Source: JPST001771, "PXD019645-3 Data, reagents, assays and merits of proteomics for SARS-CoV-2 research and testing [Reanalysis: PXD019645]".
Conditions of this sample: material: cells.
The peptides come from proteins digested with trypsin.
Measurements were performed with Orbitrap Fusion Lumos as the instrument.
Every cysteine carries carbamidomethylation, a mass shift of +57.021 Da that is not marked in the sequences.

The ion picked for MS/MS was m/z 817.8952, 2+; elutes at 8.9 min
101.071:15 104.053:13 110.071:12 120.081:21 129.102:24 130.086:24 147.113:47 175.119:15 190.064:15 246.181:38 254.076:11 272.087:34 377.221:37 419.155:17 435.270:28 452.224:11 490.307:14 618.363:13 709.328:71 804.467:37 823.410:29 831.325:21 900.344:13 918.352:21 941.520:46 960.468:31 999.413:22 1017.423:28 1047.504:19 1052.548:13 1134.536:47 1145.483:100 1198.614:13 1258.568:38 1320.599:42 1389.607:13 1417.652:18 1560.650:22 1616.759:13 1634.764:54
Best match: DSSFEQHSVQIMVK (99%)
PTMs: none
Formula: C70H111N19O24S
Calculated monoisotopic mass: 1633.7770 Da
Bonds covered: 9 of 13
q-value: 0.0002
Precursor neutral mass: 1633.776 Da
Labelled peaks: 1145.483 -> b10 | 147.113 -> y1 | 941.520 -> y8 | 1258.568 -> b11 | 246.181 -> y2 | 804.467 -> y7 | 377.221 -> y3 | 272.087 -> b3-H2O | 1017.423 -> b9 | 129.102 -> y1-H2O | 130.086 -> y1-NH3 | 999.413 -> b9-H2O | 120.081 -> imm. F | 918.352 -> b8 | 831.325 -> b7 | 419.155 -> b4-H2O | 101.071 -> imm. Q | 490.307 -> y4 | 1052.548 -> y9-NH3 | 1389.607 -> b12 | 900.344 -> b8-H2O | 618.363 -> y5 | 1198.614 -> y10 | 104.053 -> imm. M | 110.071 -> imm. H | 452.224 -> internal QHSV